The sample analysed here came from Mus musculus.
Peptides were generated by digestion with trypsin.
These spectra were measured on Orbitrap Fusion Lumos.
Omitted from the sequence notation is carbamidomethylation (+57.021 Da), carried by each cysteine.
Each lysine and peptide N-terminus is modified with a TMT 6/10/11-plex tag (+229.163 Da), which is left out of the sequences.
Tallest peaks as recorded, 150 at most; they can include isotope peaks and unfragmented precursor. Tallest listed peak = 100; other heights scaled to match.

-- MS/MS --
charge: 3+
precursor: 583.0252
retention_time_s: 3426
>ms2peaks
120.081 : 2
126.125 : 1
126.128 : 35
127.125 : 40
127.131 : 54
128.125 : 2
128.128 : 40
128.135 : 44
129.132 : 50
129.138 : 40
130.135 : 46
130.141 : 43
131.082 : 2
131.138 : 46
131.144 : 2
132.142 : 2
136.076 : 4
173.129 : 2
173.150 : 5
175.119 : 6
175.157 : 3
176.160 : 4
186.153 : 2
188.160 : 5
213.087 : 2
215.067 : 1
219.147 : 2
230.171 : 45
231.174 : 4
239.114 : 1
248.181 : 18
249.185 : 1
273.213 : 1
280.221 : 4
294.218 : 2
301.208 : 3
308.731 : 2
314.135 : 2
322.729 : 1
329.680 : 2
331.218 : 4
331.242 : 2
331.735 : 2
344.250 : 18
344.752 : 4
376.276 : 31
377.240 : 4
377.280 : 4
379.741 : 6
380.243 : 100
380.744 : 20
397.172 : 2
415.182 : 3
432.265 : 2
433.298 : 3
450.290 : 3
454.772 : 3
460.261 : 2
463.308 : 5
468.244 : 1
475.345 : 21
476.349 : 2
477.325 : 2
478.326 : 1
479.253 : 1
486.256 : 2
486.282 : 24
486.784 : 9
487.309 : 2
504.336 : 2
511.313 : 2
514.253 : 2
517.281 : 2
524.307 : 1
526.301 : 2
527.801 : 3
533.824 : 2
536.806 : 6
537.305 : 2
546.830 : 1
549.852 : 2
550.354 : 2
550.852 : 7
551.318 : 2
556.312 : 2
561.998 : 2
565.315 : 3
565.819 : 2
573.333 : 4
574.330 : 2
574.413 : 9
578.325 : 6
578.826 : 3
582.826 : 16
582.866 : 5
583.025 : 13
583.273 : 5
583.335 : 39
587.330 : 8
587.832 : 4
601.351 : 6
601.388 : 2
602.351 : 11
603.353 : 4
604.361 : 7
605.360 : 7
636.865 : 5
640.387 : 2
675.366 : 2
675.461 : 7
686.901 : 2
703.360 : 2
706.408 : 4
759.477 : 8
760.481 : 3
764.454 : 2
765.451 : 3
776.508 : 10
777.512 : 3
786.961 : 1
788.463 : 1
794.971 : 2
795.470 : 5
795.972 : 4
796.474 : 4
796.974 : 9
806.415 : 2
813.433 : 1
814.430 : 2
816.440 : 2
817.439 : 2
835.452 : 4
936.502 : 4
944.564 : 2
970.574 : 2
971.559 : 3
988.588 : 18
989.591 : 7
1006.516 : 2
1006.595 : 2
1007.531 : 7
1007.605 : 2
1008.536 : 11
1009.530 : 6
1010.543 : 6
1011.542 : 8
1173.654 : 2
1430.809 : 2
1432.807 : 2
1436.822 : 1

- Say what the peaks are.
  376.276 (y1 +K), 475.345 (y2 +V), 574.413 (y3 +V), 675.461 (y4 +T), 776.508 (y5 +T), 988.588 (y7 +PD), 294.218 (b1++ +K), 322.729 (b2++ +G), 759.477 (b3 +D), 380.243 (b3++), 971.559 (b5 +PD), 486.282 (b5++), 536.806 (b6++ +T), 1173.654 (b7 +T), 587.330 (b7++), 636.865 (b8++ +V), 970.574 (y7-H2O), 527.801 (b6-H2O++), 578.325 (b7-H2O++), 583.025 (parent+++), 213.087 (internal-DP), 314.135 (internal-PDT), 415.182 (internal-PDTT), 514.253 (internal-PDTTV), 230.171 (tag ion), 126.125 (reporter ion), 126.128 (reporter ion), 127.125 (reporter ion), 127.131 (reporter ion), 128.125 (reporter ion), 128.128 (reporter ion), 128.135 (reporter ion), 129.132 (reporter ion), 129.138 (reporter ion), 130.135 (reporter ion), 130.141 (reporter ion), 131.138 (reporter ion), 131.144 (reporter ion), 132.142 (reporter ion 13C), 231.174 (tag ion 13C), 377.280 (y1 13C), 380.744 (b3++ 13C), 476.349 (y2 13C), 486.784 (b5++ 13C), 537.305 (b6++ 13C), 578.826 (b7-H2O++ 13C), 587.832 (b7++ 13C), 760.481 (b3 13C), 777.512 (y5 13C), 989.591 (y7 13C)

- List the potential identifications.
  * KGDPDTTVVK (prob. 99%)

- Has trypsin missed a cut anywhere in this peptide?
  Uncut after K1; total 1.

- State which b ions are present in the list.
  b1, b2, b3, b5, b6, b7 and b8.

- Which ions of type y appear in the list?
  y1, y2, y3, y4, y5 and y7.

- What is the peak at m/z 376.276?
  That's y1 at m/z 376.276, in other words the last residue (K), charge 1+.